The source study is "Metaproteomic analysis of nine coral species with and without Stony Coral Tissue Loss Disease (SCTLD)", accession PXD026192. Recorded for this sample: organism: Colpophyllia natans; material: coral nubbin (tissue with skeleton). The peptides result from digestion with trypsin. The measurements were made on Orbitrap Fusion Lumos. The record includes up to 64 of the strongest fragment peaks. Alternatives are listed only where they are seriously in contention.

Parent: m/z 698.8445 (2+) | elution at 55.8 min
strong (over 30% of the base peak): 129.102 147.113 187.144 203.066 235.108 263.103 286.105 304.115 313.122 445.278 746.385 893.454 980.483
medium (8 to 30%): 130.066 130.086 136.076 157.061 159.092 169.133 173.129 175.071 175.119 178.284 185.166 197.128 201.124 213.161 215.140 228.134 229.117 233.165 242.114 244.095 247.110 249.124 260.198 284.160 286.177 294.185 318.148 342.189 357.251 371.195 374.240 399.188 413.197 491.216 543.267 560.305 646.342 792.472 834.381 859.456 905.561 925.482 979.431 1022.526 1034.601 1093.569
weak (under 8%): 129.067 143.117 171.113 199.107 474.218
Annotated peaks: [(147.113, "y1"), (260.198, "y2"), (374.240, "y3"), (445.278, "y4"), (560.305, "y5"), (746.385, "y6"), (893.454, "y7"), (980.483, "y8"), (1093.569, "y9"), (203.066, "b2"), (304.115, "b3"), (129.102, "y1-H2O"), (130.086, "y1-NH3"), (286.105, "b3-H2O"), (399.188, "b4-H2O"), (175.071, "a2"), (173.129, "internal LS-CO"), (187.144, "internal TL-CO"), (197.128, "internal TL-H2O"), (201.124, "internal LS"), (215.140, "internal TL"), (228.134, "internal NI"), (235.108, "internal SF"), (159.092, "immonium W")]
Candidate: SDTLSFWDANIK
Confidence: very high, 99%
PTMs: none
Precursor mass error: +5.3 ppm
Explained intensity: 57%
Measured neutral mass: 1395.674 Da